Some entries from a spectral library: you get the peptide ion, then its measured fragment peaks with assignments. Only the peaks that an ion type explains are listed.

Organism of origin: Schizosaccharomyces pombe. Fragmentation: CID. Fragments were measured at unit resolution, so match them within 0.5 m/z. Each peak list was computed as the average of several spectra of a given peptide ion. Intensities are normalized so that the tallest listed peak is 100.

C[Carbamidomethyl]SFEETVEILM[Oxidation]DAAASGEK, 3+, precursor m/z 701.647
333.20=36 "y3" | 420.30=78 "y4" | 491.40=22 "y5" | 548.20=16 "b9²⁺"
562.30=53 "y6" | 604.90=18 "b10²⁺" | 633.40=15 "y7" | 653.20=21 "b5"
730.40=18 "y8-H2O" | 748.30=31 "y8" | 749.20=14 "y8 isotope" | 754.20=47 "b6"
771.30=34 "b13²⁺" | 806.90=100 "b14²⁺" | 842.70=68 "b15²⁺" | 853.40=23 "b7"
876.90=23 "b16-H2O²⁺" | 886.20=57 "b16²⁺" | 895.30=48 "y9" | 978.90=20 "b18²⁺"
982.50=47 "b8"
Assignment confidence: very strong, 99%